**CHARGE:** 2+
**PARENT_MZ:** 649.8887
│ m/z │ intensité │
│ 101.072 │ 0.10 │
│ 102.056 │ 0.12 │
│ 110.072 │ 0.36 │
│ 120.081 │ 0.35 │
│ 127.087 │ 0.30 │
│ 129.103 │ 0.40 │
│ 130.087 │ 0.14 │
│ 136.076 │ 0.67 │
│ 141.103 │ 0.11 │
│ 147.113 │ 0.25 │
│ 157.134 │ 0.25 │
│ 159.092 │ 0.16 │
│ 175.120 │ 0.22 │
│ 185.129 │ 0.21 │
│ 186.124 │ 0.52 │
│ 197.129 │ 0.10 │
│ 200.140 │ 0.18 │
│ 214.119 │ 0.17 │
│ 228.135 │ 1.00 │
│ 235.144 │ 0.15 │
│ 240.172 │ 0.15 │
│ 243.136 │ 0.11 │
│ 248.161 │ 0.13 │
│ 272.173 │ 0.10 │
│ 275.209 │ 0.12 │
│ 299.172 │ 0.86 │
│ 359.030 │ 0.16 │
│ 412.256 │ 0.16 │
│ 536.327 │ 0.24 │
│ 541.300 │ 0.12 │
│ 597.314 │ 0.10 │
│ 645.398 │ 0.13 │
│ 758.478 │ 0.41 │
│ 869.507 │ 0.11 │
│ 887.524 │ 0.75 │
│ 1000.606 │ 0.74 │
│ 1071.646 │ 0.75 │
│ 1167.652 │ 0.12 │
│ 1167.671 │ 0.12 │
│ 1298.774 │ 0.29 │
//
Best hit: (carb)-AIALELEQLKK
Confidence in the match: 85%
Mods: carbamylation on the N-terminus; Calculated monoisotopic mass: 1297.7606 Da; Precursor mass error: +1.8 ppm; Explained intensity: 65%; Bond coverage: 7 of 10; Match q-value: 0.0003; Measured neutral mass: 1297.763 Da; Residues whose order the peaks leave open: A1-I2, E7-L9
Identified fragments: immonium Q (101.072), immonium E (102.056), y1-H2O (129.103), y1-NH3 (130.087), y1 (147.113), int(IA-CO) (157.134), int(IA) (185.129), a2 (200.140), b2 (228.135), int(LE) (243.136), y2 (275.209), b3 (299.172), b4 (412.256), y9^2 (536.327), b5 (541.300), y5 (645.398), y6 (758.478), y7-H2O (869.507), y7 (887.524), y8 (1000.606), y9 (1071.646), p (1298.774)

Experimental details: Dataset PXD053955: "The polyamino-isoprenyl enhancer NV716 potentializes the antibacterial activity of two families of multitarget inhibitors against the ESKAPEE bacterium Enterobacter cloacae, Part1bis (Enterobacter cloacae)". The sample was sourced from Enterobacter cloacae. Sample conditions: strain: ATCC 23355; material: cell lysate; extract: streptavidin enrichment of click-labelled proteins. Enzyme: trypsin. Run on Q Exactive Plus. Multiply charged fragments may be listed at their singly charged m/z, since the data were charge-deconvoluted.